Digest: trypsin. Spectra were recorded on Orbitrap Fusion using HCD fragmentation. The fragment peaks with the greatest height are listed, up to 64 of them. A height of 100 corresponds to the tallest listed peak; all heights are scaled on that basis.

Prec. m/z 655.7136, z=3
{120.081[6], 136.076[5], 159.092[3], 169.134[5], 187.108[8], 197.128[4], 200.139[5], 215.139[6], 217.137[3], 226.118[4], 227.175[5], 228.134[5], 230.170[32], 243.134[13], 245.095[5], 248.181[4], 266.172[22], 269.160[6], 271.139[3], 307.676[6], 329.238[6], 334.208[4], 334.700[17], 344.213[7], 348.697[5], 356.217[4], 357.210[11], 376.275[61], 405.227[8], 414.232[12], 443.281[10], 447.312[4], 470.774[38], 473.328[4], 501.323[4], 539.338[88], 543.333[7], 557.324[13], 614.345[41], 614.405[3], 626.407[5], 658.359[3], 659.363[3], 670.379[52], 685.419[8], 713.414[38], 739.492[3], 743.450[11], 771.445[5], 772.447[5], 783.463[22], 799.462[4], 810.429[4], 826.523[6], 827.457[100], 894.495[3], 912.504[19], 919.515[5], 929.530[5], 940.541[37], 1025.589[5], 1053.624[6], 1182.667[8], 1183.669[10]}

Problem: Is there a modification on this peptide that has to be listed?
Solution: Yes. The peptide carries the following: a TMT 6/10/11-plex tag on the N-terminus and a TMT 6/10/11-plex tag on K13.

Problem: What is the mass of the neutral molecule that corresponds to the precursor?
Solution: That works out to 1964.119 Da: (m/z − 1.00728) × 3.

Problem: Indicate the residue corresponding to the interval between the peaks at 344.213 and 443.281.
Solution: A residue mass of 99.068, that of valine (V), matches the observed gap of 99.068.

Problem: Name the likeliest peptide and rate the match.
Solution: [TMT6plex]-NVNGVNLLELMYK[TMT6plex] [0.99]

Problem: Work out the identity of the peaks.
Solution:
376.28	y1
539.34	y2
670.38	y3
783.46	y4
912.50	y5
1025.59	y6
344.21	b1
443.28	b2
557.32	b3
614.35	b4
713.41	b5
827.46	b6
940.54	b7
1053.62	b8
1182.67	b9
894.50	y5-18
810.43	b6-17
685.42	a5
799.46	a6
200.14	NL-28 internal
215.14	LE-28 internal
227.18	LL internal
228.13	NL internal
243.13	LE internal
271.14	VNG internal
356.22	LLE internal
136.08	Imm-Y
230.17	tag ion
1183.67	b9+i

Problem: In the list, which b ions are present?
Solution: b1, b2, b3, b4, b5, b6, b7, b8 and b9.

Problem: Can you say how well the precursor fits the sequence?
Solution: Computed m/z 655.7130, giving +1.0 ppm error.